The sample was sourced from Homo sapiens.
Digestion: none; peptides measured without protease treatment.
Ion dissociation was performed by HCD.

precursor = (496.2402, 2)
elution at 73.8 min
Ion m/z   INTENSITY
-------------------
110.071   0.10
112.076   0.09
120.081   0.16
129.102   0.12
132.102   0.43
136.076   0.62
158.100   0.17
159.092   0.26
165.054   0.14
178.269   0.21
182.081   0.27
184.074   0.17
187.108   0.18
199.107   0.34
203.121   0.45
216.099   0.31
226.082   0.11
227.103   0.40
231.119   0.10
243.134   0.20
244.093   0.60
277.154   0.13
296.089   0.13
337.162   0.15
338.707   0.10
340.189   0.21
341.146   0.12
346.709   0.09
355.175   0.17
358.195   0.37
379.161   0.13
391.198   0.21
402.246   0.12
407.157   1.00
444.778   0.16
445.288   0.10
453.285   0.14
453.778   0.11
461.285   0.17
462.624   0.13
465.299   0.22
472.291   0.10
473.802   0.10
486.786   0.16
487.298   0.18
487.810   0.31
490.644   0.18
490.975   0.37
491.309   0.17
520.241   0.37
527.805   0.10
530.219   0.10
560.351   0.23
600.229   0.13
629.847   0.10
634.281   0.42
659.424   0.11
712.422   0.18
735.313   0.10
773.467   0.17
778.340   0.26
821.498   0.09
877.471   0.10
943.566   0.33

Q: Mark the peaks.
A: 132.102 y1; 136.076 Imm-Y; 216.099 a2; 226.082 b2-H2O; 243.134 y2-H2O; 244.093 b2; 340.189 y3-H2O; 341.146 int(NPE); 358.195 y3; 379.161 a3; 391.198 int(YLN); 407.157 b3; 520.241 b4; 634.281 b5

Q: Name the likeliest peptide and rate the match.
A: NEYLNPEL
Probability: 95%

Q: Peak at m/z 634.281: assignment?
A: m/z 634.281 is b5: the first 5 residues (NEYLN), charge 1+.

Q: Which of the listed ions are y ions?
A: y1 and y3.

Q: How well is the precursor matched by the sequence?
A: That is an error of 0.0 ppm, since the calculated m/z is 496.2402.

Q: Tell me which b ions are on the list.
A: b2, b3, b4 and b5.